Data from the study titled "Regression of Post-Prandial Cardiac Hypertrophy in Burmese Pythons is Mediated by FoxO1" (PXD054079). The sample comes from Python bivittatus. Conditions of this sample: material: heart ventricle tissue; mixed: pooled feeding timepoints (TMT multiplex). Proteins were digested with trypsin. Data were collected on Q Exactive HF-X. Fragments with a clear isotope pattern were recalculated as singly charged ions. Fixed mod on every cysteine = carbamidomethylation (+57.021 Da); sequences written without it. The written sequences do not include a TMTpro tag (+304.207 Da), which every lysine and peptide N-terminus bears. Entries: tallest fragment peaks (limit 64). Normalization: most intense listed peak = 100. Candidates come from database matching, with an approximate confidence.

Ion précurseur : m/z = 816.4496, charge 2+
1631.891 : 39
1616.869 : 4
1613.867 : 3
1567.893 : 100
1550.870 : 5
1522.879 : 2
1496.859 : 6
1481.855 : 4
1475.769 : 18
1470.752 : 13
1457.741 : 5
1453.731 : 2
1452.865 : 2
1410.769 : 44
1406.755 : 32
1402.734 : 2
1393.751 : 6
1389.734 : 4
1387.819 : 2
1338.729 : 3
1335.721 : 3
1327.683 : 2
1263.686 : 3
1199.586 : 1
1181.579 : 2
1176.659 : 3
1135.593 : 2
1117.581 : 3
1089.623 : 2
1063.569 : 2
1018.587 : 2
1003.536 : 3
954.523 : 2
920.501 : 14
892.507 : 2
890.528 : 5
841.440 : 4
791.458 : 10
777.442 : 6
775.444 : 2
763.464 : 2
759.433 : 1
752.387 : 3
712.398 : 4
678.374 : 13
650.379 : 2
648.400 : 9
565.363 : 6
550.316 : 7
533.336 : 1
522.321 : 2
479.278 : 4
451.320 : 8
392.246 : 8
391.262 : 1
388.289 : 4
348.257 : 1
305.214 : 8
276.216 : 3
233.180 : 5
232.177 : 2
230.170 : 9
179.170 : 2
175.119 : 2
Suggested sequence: SSAQLEM(ox)NK
Probability correct: 99%
Alternatives: none found
PTMs: oxidation on M7
Chemical formula: C56[13C]14H120N14[15N]4O23S
Theoretical neutral mass: 1630.8846 Da
Precursor mass error: +0.1 ppm
Matched intensity: 36%
Cleavages seen: 8 of 8
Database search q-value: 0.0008
Protein match: Myosin heavy chain, cardiac muscle isoform isoform X3 (LOC103050634, A0A9F2QWV4)
Species: Python bivittatus
Measured neutral mass: 1630.885 Da
Residues the ladder does not order: none
Fragment annotation: 451.320 = y1, 565.363 = y2, 712.398 = y3, 841.440 = y4, 954.523 = y5, 392.246 = b1, 479.278 = b2, 550.316 = b3, 678.374 = b4, 791.458 = b5, 920.501 = b6, 1181.579 = b8, 648.400 = y3-CH4SO, 777.442 = y4-CH4SO, 890.528 = y5-CH4SO, 1018.587 = y6-CH4SO, 1089.623 = y7-CH4SO, 1176.659 = y8-CH4SO, 1003.536 = b7-CH4SO, 1117.581 = b8-CH4SO, 522.321 = a3, 650.379 = a4, 763.464 = a5, 892.507 = a6, 1631.891 = precursor, 305.214 = tag ion